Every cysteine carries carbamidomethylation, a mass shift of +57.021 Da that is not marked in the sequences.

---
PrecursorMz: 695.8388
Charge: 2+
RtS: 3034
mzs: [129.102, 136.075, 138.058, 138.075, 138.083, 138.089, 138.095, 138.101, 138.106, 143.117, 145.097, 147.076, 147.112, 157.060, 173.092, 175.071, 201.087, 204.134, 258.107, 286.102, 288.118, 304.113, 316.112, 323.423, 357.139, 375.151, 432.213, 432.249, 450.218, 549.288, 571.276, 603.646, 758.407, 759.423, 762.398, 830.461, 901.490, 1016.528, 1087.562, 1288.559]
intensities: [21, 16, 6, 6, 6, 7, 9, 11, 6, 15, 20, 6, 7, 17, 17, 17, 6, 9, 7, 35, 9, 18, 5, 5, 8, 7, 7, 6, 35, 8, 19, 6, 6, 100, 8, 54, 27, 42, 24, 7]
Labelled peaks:
129.102 → y1-H2O+
147.076 → a2+
147.112 → y1+
157.060 → b2-H2O+
173.092 → int(EA-CO)
175.071 → b2+
201.087 → int(EA)
258.107 → int(ADA)
286.102 → b3-H2O+
288.118 → int(SEA)
304.113 → b3+
316.112 → int(EAD)
357.139 → b4-H2O+
375.151 → b4+
432.213 → y4-H2O+
450.218 → y4+
549.288 → y5+
759.423 → y7+
830.461 → y8+
901.490 → y9+
1016.528 → y10+
1087.562 → y11+
Likeliest peptide: SSEADAAPLVSSEK - secure
Modified residues: none; Elemental formula: C57H95N15O25; Calculated monoisotopic mass: 1389.6624 Da; Share of listed intensity explained: 74%; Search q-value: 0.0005; Protein match: MBD6-5DS (CFC21_075725, A0A9R1KXN5); Position in protein: 308-321; Neutral mass: 1389.663 Da; Residues whose order the peaks leave open: P8-L9, S11-E13

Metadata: The sample was taken from Triticum aestivum. Experimental condition: material: leaf. enzyme=trypsin. Note that the instrument was Orbitrap Fusion.